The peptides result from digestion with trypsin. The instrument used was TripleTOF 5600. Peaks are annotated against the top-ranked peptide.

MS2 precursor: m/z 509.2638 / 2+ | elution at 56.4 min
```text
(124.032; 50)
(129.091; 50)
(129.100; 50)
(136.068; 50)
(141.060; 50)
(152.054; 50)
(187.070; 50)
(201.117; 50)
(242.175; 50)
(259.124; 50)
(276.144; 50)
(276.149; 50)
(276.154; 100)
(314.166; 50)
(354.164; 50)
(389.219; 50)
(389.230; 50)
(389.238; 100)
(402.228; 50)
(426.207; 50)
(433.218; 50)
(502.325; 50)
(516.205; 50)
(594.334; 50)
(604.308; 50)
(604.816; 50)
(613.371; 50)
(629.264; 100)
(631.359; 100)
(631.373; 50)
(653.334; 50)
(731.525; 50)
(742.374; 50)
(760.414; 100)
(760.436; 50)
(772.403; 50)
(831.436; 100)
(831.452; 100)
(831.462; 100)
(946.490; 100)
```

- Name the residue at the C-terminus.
  It is glutamate (E).

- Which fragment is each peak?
  b2 187.070
y2-NH3 259.124
y2 276.154
y3 389.238
y4 502.325
b5 516.205
y5-H2O 613.371
y5 631.373
b7 742.374
y6 760.414
y7 831.452
y8 946.490

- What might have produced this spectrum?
  ADAEELLKE (99%)